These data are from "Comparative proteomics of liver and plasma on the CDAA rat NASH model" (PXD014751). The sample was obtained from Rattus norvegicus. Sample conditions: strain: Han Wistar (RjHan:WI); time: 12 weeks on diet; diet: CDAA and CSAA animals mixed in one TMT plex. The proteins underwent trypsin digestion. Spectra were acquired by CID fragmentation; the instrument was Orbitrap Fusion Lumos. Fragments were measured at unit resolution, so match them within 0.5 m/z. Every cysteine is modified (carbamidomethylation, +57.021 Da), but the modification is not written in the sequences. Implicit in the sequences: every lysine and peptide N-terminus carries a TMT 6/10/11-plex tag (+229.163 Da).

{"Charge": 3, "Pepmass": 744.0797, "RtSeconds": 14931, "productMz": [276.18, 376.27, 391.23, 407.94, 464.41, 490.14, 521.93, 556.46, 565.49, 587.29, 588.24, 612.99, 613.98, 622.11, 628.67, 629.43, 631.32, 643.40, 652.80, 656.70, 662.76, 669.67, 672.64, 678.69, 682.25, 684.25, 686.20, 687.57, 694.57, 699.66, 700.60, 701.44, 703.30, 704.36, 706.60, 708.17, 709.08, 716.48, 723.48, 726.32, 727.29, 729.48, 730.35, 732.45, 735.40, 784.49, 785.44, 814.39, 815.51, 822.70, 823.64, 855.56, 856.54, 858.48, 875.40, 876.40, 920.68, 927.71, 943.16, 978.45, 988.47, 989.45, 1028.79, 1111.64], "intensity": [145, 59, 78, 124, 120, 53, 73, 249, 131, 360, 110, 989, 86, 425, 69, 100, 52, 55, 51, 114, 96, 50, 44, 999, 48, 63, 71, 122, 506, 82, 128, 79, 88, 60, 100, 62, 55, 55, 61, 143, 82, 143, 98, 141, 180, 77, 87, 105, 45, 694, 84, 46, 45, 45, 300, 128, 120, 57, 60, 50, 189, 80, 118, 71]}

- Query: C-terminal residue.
  The residue is arginine (R).

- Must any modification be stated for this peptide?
  No modification to report.

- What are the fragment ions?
  276.18 = y2 | 391.23 = y3 | 490.14 = y4 | 587.29 = y5 | 875.40 = y7 | 988.47 = y8 | 701.44 = b5 | 407.94 = b6^2 | 927.71 = b7 | 464.41 = b7^2 | 565.49 = b9^2 | 622.11 = b10^2 | 678.69 = b11^2 | 822.70 = b13^2 | 920.68 = b15^2 | 1028.79 = b17^2 | 643.40 = y11-18^2 | 1111.64 = b9-18 | 556.46 = b9-18^2 | 612.99 = b10-18^2 | 876.40 = y7 isotope | 989.45 = y8 isotope

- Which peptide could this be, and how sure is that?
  {"SVATLILDSLLQCPVDTR": 0.99}

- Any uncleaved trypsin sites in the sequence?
  Missed sites: 0.

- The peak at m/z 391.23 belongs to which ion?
  At m/z 391.23 the ion is y3, which denotes the last 3 residues (DTR), charge 1+.

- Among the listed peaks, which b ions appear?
  b5, b6, b7, b9, b10, b11, b13, b15 and b17.

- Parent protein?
  Actin related protein 10 (Actr10, A0A8I6A8R4), residues 341 to 358.